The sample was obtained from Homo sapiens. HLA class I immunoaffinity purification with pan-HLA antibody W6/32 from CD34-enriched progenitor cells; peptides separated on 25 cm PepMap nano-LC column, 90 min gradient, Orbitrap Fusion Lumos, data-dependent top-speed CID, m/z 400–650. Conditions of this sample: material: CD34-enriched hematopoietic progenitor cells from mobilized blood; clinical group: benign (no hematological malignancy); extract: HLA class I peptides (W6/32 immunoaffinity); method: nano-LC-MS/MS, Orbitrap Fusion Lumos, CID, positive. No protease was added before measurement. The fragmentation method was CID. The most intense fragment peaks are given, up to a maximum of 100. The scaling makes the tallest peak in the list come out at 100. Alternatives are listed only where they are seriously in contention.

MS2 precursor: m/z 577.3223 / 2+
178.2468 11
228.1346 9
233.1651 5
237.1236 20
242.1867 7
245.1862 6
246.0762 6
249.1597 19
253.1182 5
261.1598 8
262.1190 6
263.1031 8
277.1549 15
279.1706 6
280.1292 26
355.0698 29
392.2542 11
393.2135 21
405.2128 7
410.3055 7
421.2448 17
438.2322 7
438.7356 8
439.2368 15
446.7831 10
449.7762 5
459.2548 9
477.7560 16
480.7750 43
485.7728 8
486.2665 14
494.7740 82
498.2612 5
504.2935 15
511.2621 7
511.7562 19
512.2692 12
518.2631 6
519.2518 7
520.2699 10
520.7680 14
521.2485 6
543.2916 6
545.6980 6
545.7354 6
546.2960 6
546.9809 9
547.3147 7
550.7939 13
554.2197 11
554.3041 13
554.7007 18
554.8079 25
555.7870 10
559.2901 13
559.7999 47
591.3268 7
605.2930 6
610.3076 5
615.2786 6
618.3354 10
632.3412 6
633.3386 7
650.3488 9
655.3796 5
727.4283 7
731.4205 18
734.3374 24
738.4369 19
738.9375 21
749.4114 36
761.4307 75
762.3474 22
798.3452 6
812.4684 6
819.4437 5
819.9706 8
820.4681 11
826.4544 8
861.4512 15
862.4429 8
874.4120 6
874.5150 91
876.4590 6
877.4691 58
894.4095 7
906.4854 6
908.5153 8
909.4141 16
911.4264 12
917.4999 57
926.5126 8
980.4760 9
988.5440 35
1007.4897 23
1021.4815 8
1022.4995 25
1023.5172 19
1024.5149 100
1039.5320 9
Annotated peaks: 280.1292 = y2, 393.2135 = y3, 650.3488 = y6, 504.2935 = b4, 591.3268 = b5, 761.4307 = b7, 874.5150 = b8, 262.1190 = y2-H2O, 263.1031 = y2-NH3, 546.2960 = y5-NH3, 632.3412 = y6-H2O, 485.7728 = b9-H2O(2+), 486.2665 = b9-NH3(2+), 405.2128 = FLSG internal
Match: SRFLSGIINF
Match probability: 0.99
PTMs: none | Theoretical neutral mass: 1152.6291 Da | Intensity explained: 19% | From protein: Kinetochore protein Nuf2 (NUF2, Q9BZD4) | Taxon: Homo sapiens | Measured neutral mass: 1152.630 Da | Residues whose order the peaks leave open: S1-L4, G6-I7, N9-F10